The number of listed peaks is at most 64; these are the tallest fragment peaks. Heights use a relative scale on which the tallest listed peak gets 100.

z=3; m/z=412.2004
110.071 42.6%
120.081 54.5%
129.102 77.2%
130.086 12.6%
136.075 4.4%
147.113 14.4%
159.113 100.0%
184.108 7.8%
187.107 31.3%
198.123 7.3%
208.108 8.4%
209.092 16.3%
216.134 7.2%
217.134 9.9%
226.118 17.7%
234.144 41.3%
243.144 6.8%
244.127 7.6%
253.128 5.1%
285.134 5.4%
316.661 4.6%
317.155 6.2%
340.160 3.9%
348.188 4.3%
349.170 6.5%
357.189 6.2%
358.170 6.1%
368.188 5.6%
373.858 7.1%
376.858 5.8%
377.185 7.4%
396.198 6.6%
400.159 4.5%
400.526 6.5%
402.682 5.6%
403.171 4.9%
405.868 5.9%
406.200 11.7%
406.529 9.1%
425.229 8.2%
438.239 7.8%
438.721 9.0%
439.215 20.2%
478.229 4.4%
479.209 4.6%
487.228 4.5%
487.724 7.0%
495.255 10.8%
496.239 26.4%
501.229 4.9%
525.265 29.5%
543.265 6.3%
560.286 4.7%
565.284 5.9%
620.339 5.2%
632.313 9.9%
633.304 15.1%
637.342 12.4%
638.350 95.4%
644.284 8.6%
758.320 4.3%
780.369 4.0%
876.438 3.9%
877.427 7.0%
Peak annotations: imm(H) (110.071) | imm(F) (120.081) | y1-H2O (129.102) | y1-NH3 (130.086) | y1 (147.113) | y2-H2O (216.134) | b2-NH3 (226.118) | y2 (234.144) | b2 (243.144) | y5++ (317.155) | b3-H2O (340.160) | y3 (349.170) | b3 (358.170) | int(HFN[+0.9840]) (400.159) | prec-H2O+++ (406.200) | prec-NH3+++ (406.529) | y7++ (439.215) | y4-H2O (478.229) | y4-NH3 (479.209) | y8-H2O++ (487.724) | y4 (496.239) | b8++ (501.229) | y5 (633.304) | int(PFHFN[+0.9840]) (644.284) | y6 (780.369) | y7 (877.427)
Putative IDs: {"NKN[+0.9840]PFHFN[+0.9840]SK": "tentative, 55%", "N[+0.9840]KNPFHFN[+0.9840]SK": "tentative, 40%"}
Positional isomers that this scan does not fully resolve.
Observed mass: 1233.579 Da

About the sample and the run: Proteolytic enzyme: trypsin. Instrument: Orbitrap Exploris 480; fragmentation: HCD.